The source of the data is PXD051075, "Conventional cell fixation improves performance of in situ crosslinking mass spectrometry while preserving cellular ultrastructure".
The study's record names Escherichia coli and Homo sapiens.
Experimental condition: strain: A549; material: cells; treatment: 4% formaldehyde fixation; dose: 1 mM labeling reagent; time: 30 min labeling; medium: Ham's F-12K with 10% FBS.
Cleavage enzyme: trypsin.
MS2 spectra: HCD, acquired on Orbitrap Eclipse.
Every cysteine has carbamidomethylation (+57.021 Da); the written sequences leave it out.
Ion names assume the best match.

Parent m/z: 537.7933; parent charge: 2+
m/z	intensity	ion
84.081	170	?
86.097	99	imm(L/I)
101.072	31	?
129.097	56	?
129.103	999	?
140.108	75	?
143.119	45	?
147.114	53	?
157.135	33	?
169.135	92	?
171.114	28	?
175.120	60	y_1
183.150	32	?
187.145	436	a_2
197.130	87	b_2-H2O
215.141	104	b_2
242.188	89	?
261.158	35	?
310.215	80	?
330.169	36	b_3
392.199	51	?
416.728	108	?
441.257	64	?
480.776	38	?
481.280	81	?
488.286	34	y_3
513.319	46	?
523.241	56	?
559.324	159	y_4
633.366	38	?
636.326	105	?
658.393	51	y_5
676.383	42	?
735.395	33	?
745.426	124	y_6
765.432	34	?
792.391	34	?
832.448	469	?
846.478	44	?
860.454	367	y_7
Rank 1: TLDSVAK(+56.03)ER
Estimated confidence: probable, 90%
PTMs: propionylation on K7; Elemental formula: C45H79N13O17; Theoretical neutral mass: 1073.5717 Da; Share of listed intensity explained: 34%; Cleavages seen: 6 of 8; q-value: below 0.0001; Protein match: Prelamin-A/C (LMNA, P02545); Position in protein: 91-99